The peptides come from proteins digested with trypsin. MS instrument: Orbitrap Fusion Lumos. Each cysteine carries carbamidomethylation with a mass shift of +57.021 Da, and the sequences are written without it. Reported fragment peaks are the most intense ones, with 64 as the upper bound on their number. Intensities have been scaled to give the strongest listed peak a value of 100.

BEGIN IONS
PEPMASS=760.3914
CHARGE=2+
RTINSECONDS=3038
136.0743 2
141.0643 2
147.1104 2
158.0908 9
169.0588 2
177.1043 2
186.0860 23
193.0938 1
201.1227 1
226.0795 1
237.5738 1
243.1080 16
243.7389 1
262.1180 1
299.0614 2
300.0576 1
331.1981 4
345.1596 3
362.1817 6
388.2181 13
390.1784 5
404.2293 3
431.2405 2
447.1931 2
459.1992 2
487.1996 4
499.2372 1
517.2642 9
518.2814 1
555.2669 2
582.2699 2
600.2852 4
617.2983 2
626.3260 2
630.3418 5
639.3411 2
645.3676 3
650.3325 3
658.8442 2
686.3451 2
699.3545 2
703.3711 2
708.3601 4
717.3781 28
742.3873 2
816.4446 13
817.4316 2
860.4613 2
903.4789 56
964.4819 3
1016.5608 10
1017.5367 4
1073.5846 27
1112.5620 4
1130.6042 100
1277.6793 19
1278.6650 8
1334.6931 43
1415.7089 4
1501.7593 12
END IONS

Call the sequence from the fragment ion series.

The precursor appears at m/z 760.3914 with charge 2+; its neutral mass is 1518.768 Da.

y-ion series, C-terminus onward, starting at 19.018 (water plus a proton):
y1 147.1104: +128.0926 = K
y3 331.1981: +184.0877 = perhaps P + S (order unknown)
y4 388.2181: +57.0200 = G
y5 517.2642: +129.0461 = E
y6 630.3418: +113.0776 = L/I
y7 717.3781: +87.0363 = S
y8 816.4446: +99.0665 = V
y9 903.4789: +87.0343 = S
y10 1016.5608: +113.0819 = L/I
y11 1073.5846: +57.0238 = G
y12 1130.6042: +57.0196 = G
y13 1277.6793: +147.0751 = F
y14 1334.6931: +57.0138 = G
Beyond the last y ion, up to the whole peptide (MH+): 185.08 = perhaps A + N, or G + Q (order unknown)

b ions: N-terminus first, starting mass one proton (1.007):
b2 186.0860: +185.0787 = perhaps A + N, or G + Q (order unknown)
b3 243.1080: +57.0220 = G
b4 390.1784: +147.0704 = F
b5 447.1931: +57.0147 = G
b7 617.2983: +170.1052 = perhaps A + V, or G + L/I (order unknown)

These singly charged ions give only part of the sequence: <185.0787>GFGGLSVSLEG<184.0877>K. Leu and Ile weigh the same, so both are written L.

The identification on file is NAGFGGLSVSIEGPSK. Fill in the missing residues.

NA accounts for the 185.0787 gap (calc. 185.080).
PS accounts for the 184.0877 gap (calc. 184.085).
The whole peptide comes to 1518.768 Da, against 1518.768 measured.

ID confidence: confident
Ions assigned:
147.11 → y1
158.09 → a2
169.06 → b2-NH3
186.09 → b2
201.12 → internal LS
226.08 → b3-NH3
243.11 → b3
262.12 → internal GFG
331.20 → y3
362.18 → a4
388.22 → y4
390.18 → b4
447.19 → b5
487.20 → b6-NH3
517.26 → y5
600.29 → b7-NH3
617.30 → b7
630.34 → y6
639.34 → y13++
658.84 → y14-H2O++
703.37 → y15++
717.38 → y7
816.44 → y8
903.48 → y9
1016.56 → y10
1073.58 → y11
1130.60 → y12
1277.68 → y13
1334.69 → y14